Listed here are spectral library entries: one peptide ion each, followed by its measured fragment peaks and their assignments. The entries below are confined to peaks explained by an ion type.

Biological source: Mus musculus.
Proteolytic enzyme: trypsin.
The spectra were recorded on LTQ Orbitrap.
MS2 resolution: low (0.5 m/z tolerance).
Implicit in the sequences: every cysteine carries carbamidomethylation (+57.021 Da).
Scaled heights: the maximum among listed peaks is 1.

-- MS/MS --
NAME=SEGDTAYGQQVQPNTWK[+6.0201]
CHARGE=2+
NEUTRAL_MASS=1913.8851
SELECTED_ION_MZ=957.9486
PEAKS
339.31:0.040(y2) 543.20:0.073(b6-H2O) 561.32:0.037(b6)
634.45:0.031(y5-NH3) 651.35:1.000(y5) 706.38:0.068(b7-H2O)
724.35:0.049(b7) 761.46:0.078(y6-H2O) 762.51:0.219(y6-NH3)
763.69:0.055(y6-NH3 iso1) 779.50:0.115(y6) 849.90:0.066(y15++)
878.62:0.097(y7) 909.33:0.067(b9) 914.56:0.113(y16++)
948.98:0.058(prec-H2O++) 1006.51:0.115(y8) 1019.49:0.052(b10-H2O)
1037.52:0.059(b10) 1118.64:0.075(b11-H2O) 1136.43:0.223(b11)
1191.82:0.283(y10) 1246.62:0.288(b12-H2O) 1264.53:0.535(b12)
1354.54:0.300(y11) 1425.77:0.060(y12) 1475.73:0.038(b14)
1526.68:0.055(y13) 1762.66:0.077(b16)
Estimated confidence: very high

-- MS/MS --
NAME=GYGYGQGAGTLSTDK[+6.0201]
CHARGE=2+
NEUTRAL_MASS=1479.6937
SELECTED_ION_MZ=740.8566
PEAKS
278.18:0.094(b3) 369.26:0.073(y3) 413.14:0.144(a4)
441.15:0.062(b4) 456.18:0.342(y4) 470.09:0.064(a5)
551.18:0.044(y5-H2O) 569.39:0.163(y5) 602.28:0.209(y12++)
608.16:0.245(b6-H2O) 609.12:0.268(b6-NH3) 626.30:0.046(b6)
630.83:0.524(y13++) 665.14:0.137(b7-H2O) 670.34:0.085(y6)
712.45:0.065(y14++) 727.21:0.675(y7) 728.37:0.095(y7 iso1)
731.64:0.597(prec-H2O++) 793.24:0.042(b9-H2O) 798.33:0.249(y8)
837.43:0.071(y9-H2O) 855.29:0.980(y9) 856.32:0.126(y9 iso1)
894.26:0.108(b10-H2O) 966.37:0.085(y10-NH3) 983.32:0.164(y10)
984.46:0.042(y10 iso1) 1007.17:0.281(b11-H2O) 1022.28:0.048(y11-H2O)
1023.37:0.074(y11-NH3) 1025.55:0.065(b11) 1040.30:1.000(y11)
1041.38:0.188(y11 iso1) 1094.30:0.081(b12-H2O) 1203.44:0.057(y12)
1260.29:0.134(y13) 1328.32:0.077(b14)
Estimated confidence: very high

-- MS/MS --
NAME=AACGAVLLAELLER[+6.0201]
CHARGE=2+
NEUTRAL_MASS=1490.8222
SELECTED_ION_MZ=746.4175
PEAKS
310.17:0.397(y2) 423.34:0.360(y3) 530.33:0.357(b6)
647.42:0.178(y5-H2O) 665.50:0.709(y5) 675.45:0.373(y12++)
736.34:0.759(y6) 737.64:1.000(prec-H2O++) 756.40:0.210(b8)
827.44:0.469(b9) 849.52:0.692(y7) 956.40:0.457(b10)
962.56:0.815(y8) 1061.69:0.214(y9) 1062.60:0.170(y9 iso1)
1069.58:0.842(b11)
Estimated confidence: very high